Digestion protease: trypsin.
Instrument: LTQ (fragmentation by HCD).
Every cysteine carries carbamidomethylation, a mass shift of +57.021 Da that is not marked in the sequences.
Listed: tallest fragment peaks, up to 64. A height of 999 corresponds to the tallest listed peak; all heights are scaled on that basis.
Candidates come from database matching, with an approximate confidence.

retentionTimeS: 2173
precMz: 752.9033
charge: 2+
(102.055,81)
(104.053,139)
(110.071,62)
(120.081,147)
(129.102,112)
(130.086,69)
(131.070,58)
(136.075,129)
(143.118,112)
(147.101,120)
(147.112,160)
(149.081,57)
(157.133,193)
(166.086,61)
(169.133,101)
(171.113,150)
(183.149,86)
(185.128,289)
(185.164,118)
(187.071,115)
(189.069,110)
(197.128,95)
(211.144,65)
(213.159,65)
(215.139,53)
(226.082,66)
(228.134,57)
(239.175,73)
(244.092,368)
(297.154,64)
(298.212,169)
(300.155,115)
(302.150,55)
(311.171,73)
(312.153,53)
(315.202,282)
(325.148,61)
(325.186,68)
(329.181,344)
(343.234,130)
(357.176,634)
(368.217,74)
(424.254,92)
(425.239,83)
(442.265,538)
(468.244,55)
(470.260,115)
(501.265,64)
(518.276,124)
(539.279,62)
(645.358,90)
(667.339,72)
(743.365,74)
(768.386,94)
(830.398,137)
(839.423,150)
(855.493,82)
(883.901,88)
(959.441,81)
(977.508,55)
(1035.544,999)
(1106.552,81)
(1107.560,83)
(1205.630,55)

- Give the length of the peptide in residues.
  Length: 16 residues.

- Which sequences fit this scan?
  1. IGEGIPVATGAAFSSK | 0.99

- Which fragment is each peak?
  y11 1035.544, b4 357.176, a5 442.265, internal GEG 244.092, a4 329.181, y1 147.112, b2 171.113, y9 839.423, immonium F 120.081, y11++ 518.276, b3 300.155, b5 470.260, y1-H2O 129.102, a2 143.118, y8 768.386, immonium E 102.055, y7 667.339, y1-NH3 130.086, internal GEG-H2O 226.082, y5 539.279, y4 468.244

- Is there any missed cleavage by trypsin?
  It has none.

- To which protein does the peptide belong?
  Pyruvate dehydrogenase E1 component subunit alpha-3, chloroplastic (PDH-E1 ALPHA, O24457), residues 192 to 207; the same sequence is also encoded elsewhere (other genes: 2).